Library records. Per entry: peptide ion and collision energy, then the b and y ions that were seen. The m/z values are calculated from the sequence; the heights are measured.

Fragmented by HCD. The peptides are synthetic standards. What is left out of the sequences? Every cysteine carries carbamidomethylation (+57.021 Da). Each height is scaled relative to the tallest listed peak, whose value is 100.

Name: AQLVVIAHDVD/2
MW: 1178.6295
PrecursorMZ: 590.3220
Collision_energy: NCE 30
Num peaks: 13
134.045 3 y1
200.103 100 b2
313.187 49 b3
412.255 12 b4
474.269 2 b9(2+)
485.199 26 y4
511.324 3 b5
556.236 22 y5
669.320 18 y6
768.389 37 y7
867.457 29 y8
947.531 3 b9
980.541 30 y9

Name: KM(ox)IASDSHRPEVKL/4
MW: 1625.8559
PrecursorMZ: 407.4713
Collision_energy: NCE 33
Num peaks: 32
132.102 42 y1
195.114 21 b3(2+)
230.633 3 b4(2+)
260.197 58 y2
274.149 3 b5(2+)
276.138 33 b2
293.184 9 y5(2+)
293.512 33 y7(3+)
322.522 97 y8(3+)
348.175 3 b9(3+)
359.265 21 y3
360.865 12 y9(3+)
371.235 18 y6(2+)
389.222 100 b3
389.875 15 y10(3+)
413.554 6 y11(3+)
423.540 9 b11(3+)
439.764 55 y7(2+)
451.249 3 y12(3+)
460.259 36 b4
483.280 58 y8(2+)
499.261 6 b13(3+)
500.261 3 y13(3+)
521.759 3 b9(2+)
540.793 30 y9(2+)
547.291 9 b5
584.309 45 y10(2+)
619.828 48 y11(2+)
634.806 12 b11(2+)
662.318 15 b6
684.340 3 b12(2+)
741.462 9 y6

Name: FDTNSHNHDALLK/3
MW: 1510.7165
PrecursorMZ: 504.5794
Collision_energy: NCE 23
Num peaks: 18
147.113 5 y1
260.197 2 y2
263.103 22 b2
364.150 2 b3
405.727 2 y7(2+)
444.318 3 y4
474.257 2 y8(2+)
477.197 1 b8(2+)
517.773 7 y9(2+)
534.710 3 b9(2+)
559.345 1 y5
570.229 3 b10(2+)
574.794 14 y10(2+)
625.318 100 y11(2+)
626.771 8 b11(2+)
682.831 78 y12(2+)
696.404 2 y6
810.447 2 y7

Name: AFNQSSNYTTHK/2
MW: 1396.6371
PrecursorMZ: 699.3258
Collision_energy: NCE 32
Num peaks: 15
147.113 11 y1
219.113 41 b2
284.172 27 y2
333.156 19 b3
385.219 21 y3
461.214 9 b4
486.267 21 y4
533.252 13 y9(2+)
590.273 18 y10(2+)
649.330 15 y5
763.373 17 y6
850.405 41 y7
937.437 100 y8
1065.496 25 y9
1179.539 39 y10